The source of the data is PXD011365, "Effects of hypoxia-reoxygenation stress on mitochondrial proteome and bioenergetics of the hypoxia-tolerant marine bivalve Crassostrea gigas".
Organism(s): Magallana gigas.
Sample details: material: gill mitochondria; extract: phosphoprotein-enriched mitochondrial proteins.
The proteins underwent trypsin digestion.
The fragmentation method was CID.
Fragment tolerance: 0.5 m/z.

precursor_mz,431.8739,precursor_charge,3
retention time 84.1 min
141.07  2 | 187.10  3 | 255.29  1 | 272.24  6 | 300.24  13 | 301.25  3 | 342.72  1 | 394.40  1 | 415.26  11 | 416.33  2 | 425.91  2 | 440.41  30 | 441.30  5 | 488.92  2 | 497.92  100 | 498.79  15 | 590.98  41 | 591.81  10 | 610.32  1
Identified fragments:
| m/z | ion |
|---|---|
| 610.32 | y5 |
| 440.41 | y7++ +IR |
| 497.92 | y8++ +D |
| 590.98 | y9++ +W |
| 300.24 | b2 +LW |
| 415.26 | b3 +D |
| 488.92 | y8-H2O++ |
| 272.24 | a2 |
| 416.33 | b3 M+1 |
Candidate peptides:
  LWDIRDGMC[Carbamidomethyl]K (confidence 90%)
Mods: carbamidomethylation on C9
Calculated mass: 1292.6006 Da
Precursor error: -0.5 ppm
Matched intensity: 82%
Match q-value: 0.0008